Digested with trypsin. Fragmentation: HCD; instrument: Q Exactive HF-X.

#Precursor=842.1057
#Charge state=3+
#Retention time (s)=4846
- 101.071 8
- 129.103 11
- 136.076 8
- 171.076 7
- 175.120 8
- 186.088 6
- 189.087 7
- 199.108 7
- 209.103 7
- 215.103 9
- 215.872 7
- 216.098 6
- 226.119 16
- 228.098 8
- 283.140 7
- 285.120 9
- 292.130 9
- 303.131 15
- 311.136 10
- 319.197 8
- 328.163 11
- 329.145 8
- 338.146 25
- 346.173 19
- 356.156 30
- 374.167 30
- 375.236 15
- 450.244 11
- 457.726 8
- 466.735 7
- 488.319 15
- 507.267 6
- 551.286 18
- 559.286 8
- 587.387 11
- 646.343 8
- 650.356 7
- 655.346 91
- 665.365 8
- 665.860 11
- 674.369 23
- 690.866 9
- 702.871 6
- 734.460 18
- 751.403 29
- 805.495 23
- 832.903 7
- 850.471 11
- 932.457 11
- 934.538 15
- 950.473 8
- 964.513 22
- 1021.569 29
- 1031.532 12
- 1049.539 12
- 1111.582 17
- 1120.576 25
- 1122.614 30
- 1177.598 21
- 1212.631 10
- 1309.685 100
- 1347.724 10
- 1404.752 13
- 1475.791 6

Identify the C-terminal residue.
Arginine, i.e. R.

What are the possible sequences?
AHLQGPTGTSVAGPQTSEAFVITVR (prob. 90%)

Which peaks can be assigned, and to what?
101.071 = Q immonium, 175.120 = y1, 209.103 = b2, 226.119 = int(AGP), 283.140 = int(QGP), 375.236 = y3, 450.244 = b4, 466.735 = b10-H2O 2+, 488.319 = y4, 507.267 = b5, 587.387 = y5, 665.365 = y12-H2O 2+, 665.860 = y12-NH3 2+, 674.369 = y12 2+, 702.871 = y13 2+, 734.460 = y6, 805.495 = y7, 932.457 = b10-H2O, 934.538 = y8, 950.473 = b10, 1021.569 = y9, 1031.532 = b11-H2O, 1049.539 = b11, 1120.576 = b12, 1122.614 = y10, 1177.598 = b13, 1347.724 = y12, 1404.752 = y13, 1475.791 = y14
Further peaks fit a co-eluting peptide: STGGAPTFNVTVTMTAK [z=2] - 189.087 = b2, 303.131 = b4, 319.197 = y3, 374.167 = b5, 551.286 = y5, 650.356 = y6, 751.403 = y7, 850.471 = y8, 964.513 = y9, 1111.582 = y10, 1212.631 = y11, 1309.685 = y12